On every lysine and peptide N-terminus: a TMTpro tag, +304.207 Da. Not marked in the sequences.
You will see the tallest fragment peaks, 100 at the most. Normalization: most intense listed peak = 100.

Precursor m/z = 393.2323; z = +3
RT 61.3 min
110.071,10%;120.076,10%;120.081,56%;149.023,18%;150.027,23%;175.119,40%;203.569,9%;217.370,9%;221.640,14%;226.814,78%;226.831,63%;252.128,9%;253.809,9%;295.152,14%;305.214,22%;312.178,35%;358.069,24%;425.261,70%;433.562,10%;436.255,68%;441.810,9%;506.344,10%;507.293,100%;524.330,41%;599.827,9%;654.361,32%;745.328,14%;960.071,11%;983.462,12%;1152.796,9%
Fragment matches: imm. H 110.071; imm. F 120.081; y1 175.119; y2-17 295.152; whole tag 305.214; y2 312.178; y3 425.261; b1 436.255; b2 507.293; y4 524.330; b3 654.361
Peptide candidates: {"MAFVLHR": 0.99}
Mods: only the fixed ones; Molecular formula: C48[13C]7H89N13[15N]2O11S; Calculated monoisotopic mass: 1176.6762 Da; Source protein: Methyltransferase domain-containing protein (Bd0392, Q6MQR8); Species: Bdellovibrio bacteriovorus; Observed mass: 1176.675 Da

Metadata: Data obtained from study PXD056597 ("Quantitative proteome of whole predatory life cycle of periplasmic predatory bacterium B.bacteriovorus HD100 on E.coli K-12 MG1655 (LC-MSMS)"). Taxonomy: Bdellovibrio bacteriovorus HD100. The protease here was trypsin. What were the spectra measured on? Orbitrap Fusion Lumos.